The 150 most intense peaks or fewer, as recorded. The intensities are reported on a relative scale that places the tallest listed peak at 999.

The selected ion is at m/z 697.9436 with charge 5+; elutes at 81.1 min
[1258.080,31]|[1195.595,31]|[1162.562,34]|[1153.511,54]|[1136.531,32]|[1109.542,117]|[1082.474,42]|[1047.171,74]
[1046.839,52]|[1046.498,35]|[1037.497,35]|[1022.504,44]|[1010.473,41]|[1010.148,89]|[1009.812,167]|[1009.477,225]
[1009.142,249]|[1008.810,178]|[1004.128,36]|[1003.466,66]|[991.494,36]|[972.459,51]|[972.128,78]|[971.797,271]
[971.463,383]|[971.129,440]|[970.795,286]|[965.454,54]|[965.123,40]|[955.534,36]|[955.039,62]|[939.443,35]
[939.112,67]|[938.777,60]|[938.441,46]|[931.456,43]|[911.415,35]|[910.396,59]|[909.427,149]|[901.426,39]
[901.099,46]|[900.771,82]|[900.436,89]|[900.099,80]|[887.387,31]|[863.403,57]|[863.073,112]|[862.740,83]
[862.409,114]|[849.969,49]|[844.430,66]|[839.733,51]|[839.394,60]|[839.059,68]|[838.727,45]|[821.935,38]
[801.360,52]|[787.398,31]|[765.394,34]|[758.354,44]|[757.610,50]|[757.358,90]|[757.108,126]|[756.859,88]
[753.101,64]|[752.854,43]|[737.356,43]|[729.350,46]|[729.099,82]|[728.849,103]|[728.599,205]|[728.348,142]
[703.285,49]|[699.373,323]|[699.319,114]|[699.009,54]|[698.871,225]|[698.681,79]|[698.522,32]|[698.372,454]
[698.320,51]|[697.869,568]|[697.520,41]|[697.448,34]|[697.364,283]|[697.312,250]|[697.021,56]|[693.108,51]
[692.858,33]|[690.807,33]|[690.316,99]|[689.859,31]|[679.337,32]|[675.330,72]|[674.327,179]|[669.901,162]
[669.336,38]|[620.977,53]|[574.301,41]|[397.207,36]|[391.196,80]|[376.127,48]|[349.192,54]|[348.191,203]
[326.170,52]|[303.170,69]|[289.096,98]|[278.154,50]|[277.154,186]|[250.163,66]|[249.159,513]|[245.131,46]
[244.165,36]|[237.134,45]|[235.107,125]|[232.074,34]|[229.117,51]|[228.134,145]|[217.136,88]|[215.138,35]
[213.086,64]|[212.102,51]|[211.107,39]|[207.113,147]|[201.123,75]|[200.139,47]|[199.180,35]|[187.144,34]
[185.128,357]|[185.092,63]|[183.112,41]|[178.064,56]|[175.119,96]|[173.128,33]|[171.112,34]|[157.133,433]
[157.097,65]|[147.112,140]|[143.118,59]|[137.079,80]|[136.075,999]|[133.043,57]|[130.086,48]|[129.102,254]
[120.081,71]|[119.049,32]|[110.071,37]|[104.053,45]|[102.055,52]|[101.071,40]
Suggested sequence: LAYINPDLALEEKNKGNEC[Carbamidomethyl]FQKGDYPQAMK with an M+1 precursor [90%]
PTMs: carbamidomethylation on C19
Formula: C153H238N40O49S2
Calculated mass: 3483.6803 Da
Measured neutral mass: 3484.682 Da (M+1 peak)
Annotation: 101.071 Q immonium | 102.055 E immonium | 104.053 M immonium | 120.081 F immonium | 129.102 y1-H2O | 130.086 y1-NH3 | 133.043 C(cam) immonium | 136.075 Y immonium | 137.079 Y immonium 13C | 147.112 y1 | 157.133 a2 | 185.128 b2 | 278.154 y2 | 326.170 internal-PDL | 348.191 b3 | 349.192 b3 13C | 391.196 internal-YIN | 397.207 internal-PDLA | 574.301 y5 | 737.356 y6 | 787.398 b7 | 801.360 y13^2+ | 838.727 y21^3+ | 839.059 y21^3+ 13C | 839.394 y21^3+ 13C2 | 839.733 y21^3+ 13C3 | 862.409 y22^3+ | 862.740 y22^3+ 13C | 863.073 y22^3+ 13C2 | 863.403 y22^3+ 13C3 | 900.099 y23^3+ | 900.436 y23^3+ 13C | 900.771 y23^3+ 13C2 | 901.099 y23^3+ 13C3 | 938.441 y24^3+ | 938.777 y24^3+ 13C | 939.112 y24^3+ 13C2 | 939.443 y24^3+ 13C3 | 970.795 y25^3+ | 971.129 y25^3+ 13C | 971.463 y25^3+ 13C2 | 971.797 y25^3+ 13C3 | 1008.810 y26^3+ | 1009.142 y26^3+ 13C | 1009.477 y26^3+ 13C2 | 1009.812 y26^3+ 13C3 | 1037.497 y9 | 1046.498 y27^3+ | 1046.839 y27^3+ 13C | 1047.171 y27^3+ 13C2 | 1136.531 y19^2+

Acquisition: This one is from Homo sapiens. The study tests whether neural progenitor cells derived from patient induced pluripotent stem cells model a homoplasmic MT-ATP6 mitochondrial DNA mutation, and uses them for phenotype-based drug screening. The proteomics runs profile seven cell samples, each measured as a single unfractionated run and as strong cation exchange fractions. The digestion used trypsin. Peptides were fragmented with HCD.